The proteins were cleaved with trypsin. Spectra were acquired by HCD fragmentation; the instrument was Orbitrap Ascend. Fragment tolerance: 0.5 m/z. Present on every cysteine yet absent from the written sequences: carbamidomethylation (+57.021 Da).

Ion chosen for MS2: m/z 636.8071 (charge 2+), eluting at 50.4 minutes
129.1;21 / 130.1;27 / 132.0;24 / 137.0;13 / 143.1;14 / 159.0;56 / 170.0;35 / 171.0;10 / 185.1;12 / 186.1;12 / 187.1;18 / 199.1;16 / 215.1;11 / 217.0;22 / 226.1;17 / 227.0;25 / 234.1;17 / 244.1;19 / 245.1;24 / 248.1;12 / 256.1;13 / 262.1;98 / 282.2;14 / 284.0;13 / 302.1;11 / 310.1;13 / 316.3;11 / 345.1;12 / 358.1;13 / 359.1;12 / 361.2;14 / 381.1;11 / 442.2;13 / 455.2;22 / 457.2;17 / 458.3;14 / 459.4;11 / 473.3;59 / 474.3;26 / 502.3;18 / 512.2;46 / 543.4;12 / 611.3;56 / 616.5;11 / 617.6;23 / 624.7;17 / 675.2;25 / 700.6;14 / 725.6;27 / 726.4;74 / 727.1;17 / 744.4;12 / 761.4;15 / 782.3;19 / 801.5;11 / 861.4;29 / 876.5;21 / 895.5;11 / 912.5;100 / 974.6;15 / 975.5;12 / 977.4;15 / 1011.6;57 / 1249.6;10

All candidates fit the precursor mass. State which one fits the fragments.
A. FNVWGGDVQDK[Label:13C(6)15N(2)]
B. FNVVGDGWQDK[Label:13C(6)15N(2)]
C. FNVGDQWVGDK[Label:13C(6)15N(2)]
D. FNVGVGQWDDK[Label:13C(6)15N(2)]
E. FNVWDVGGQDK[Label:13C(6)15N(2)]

Final answer: E, FNVWDVGGQDK[Label:13C(6)15N(2)]. Ion types: b and y; matched: 5 for A, 4 for B, 4 for C, 4 for D and 9 for E.

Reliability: 0.99
Fragment annotation: 455.2 y4, 512.2 y5, 611.3 y6, 726.4 y7, 912.5 y8, 1011.6 y9, 262.1 b2, 361.2 b3, 761.4 b6, 137.0 y1-H2O, 244.1 b2-H2O, 245.1 b2-NH3, 234.1 a2, 159.0 Imm-W